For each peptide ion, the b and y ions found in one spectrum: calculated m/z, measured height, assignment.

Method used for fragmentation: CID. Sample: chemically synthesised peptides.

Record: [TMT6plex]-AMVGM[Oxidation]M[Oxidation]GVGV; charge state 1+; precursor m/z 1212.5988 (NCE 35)
432.248 40 b2
531.316 70 b3
588.338 30 b4
682.290 10 y7
735.373 50 b5
781.358 40 y8
882.409 40 b6
912.399 30 y9
939.430 829 b7
1038.498 270 b8
1095.520 999 b9

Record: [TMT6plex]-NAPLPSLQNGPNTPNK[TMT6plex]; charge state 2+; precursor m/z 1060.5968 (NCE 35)
344.213 210 b1
376.276 160 y1
415.250 360 b2
490.319 50 y2
512.303 140 b3
535.793 10 y8++
587.371 769 y3
599.823 20 y9++
625.387 719 b4
688.419 210 y4
722.440 30 b5
748.407 270 y12++
802.462 70 y5
804.949 30 y13++
809.472 170 b6
853.475 130 y14++
888.994 140 y15++
899.515 340 y6
922.556 270 b7
956.536 529 y7
1050.615 130 b8
1070.579 230 y8
1164.657 380 b9
1198.638 160 y9
1221.679 230 b10
1311.722 120 y10
1318.732 20 b11
1398.754 70 y11
1432.775 120 b12
1495.807 999 y12
1533.822 290 b13
1608.891 20 y13
1630.875 20 b14
1705.943 420 y14
1744.918 70 b15
1776.981 90 y15

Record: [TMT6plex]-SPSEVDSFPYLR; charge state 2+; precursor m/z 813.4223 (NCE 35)
288.203 20 y2
317.202 210 b1
414.255 20 b2
501.287 30 b3
548.319 110 y4
563.282 90 y9++
606.798 20 y10++
630.330 150 b4
655.325 70 y11++
695.388 70 y5
729.398 90 b5
782.420 999 y6
844.425 769 b6
897.446 80 y7
931.457 70 b7
996.515 90 y8
1078.525 140 b8
1125.557 20 y9
1309.642 120 y11
1451.726 20 b11

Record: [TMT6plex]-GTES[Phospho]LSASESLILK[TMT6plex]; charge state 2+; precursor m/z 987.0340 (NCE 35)
287.192 10 b1
376.276 410 y1
388.239 50 b2
489.360 170 y2
517.282 50 b3
545.339 30 y8++
602.444 150 y3
645.398 50 y10++
684.280 80 b4
715.528 100 y4
728.897 50 y11++
793.418 50 y12++
797.364 90 b5
802.560 180 y5
843.942 120 y13++
884.396 440 b6
931.603 300 y6
955.434 999 b7
1018.635 160 y7
1042.466 60 b8
1089.672 130 y8
1171.508 60 b9
1176.704 140 y9
1258.540 30 b10
1289.788 160 y10
1371.624 40 b11
1456.786 40 y11
1484.708 70 b12
1597.792 100 b13
1686.876 20 y13

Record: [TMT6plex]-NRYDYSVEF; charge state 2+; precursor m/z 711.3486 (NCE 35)
295.129 10 y2
344.213 20 b1
389.706 470 b4++
471.238 70 b5++
500.314 20 b2
514.754 230 b6++
564.288 290 b7++
628.809 999 b8++
644.293 30 y5
663.378 20 b3
778.405 210 b4
941.468 30 b5
1028.500 70 b6
1078.484 30 y8
1127.568 120 b7
1256.611 40 b8

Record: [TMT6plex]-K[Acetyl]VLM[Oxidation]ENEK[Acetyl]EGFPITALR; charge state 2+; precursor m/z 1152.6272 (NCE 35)
359.240 90 y3
400.276 430 b1
460.288 80 y4
499.344 420 b2
573.372 30 y5
612.428 350 b3
670.425 999 y6
744.384 20 b10++
759.464 40 b4
817.493 130 y7
817.919 20 b11++
866.445 10 b12++
874.515 689 y8
888.506 240 b5
1002.549 70 b6
1003.557 240 y9
1009.029 30 b15++
1131.592 170 b7
1173.663 340 y10
1301.697 150 b8
1302.705 150 y11
1416.748 360 y12
1430.740 400 b9
1487.761 120 b10
1545.791 190 y13
1634.830 420 b11
1692.826 180 y14
1805.910 220 y15
1844.967 50 b13
1904.979 160 y16

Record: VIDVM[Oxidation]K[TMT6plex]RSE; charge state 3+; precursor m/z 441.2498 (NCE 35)
148.060 10 y1
213.160 100 b2
328.187 20 b3
374.729 30 y4++
391.194 10 y3
427.255 120 b4
448.247 30 y5++
497.781 90 y6++
544.328 20 b7++
555.295 999 y7++
574.291 10 b5
587.844 30 b8++
611.837 170 y8++

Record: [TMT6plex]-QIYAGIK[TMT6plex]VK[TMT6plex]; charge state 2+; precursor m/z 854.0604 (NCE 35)
358.229 699 b1
376.276 410 y1
471.313 589 b2
473.347 30 y4++
475.344 250 y2
501.857 120 y5++
537.376 90 y6++
616.892 370 b7++
618.908 150 y7++
634.376 679 b3
666.426 420 b8++
675.450 290 y8++
705.413 559 b4
762.435 440 b5
832.602 689 y3
875.519 280 b6
945.686 140 y4
1002.708 919 y5
1073.745 769 y6
1232.777 340 b7
1236.808 999 y7
1331.845 350 b8
1349.892 589 y8

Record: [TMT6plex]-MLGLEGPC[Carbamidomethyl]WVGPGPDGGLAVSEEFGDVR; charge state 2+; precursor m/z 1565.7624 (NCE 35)
474.295 20 b2
531.316 70 b3
593.304 30 y5
644.400 80 b4
722.347 40 y6
773.443 260 b5
774.370 80 y15++
830.464 120 b6
851.389 20 y7
927.517 20 b7
938.421 130 y8
1022.492 10 y20++
1037.490 50 y9
1087.548 110 b8
1102.507 10 y21++
1108.527 70 y10
1179.545 30 y23++
1221.611 20 y11
1244.066 60 y24++
1273.627 270 b9
1278.632 50 y12
1329.119 30 y26++
1335.654 999 y13
1372.695 549 b10
1385.661 50 y27++
1429.717 240 b11
1450.681 30 y14
1526.770 30 b12
1547.734 70 y15
1583.791 40 b13
1604.755 140 y16
1680.844 30 b14
1701.808 180 y17
1758.829 420 y18
1795.871 400 b15
1852.892 20 b16
1857.898 80 y19
1909.914 20 b17

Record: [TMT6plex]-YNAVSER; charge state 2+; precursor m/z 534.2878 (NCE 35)
175.119 530 y1
304.162 60 y2
338.175 96 y6++
391.194 156 y3
393.234 193 b1
490.262 409 y4
507.276 313 b2
561.299 277 y5
578.314 505 b3
675.342 349 y6
677.382 999 b4
764.414 361 b5
893.457 963 b6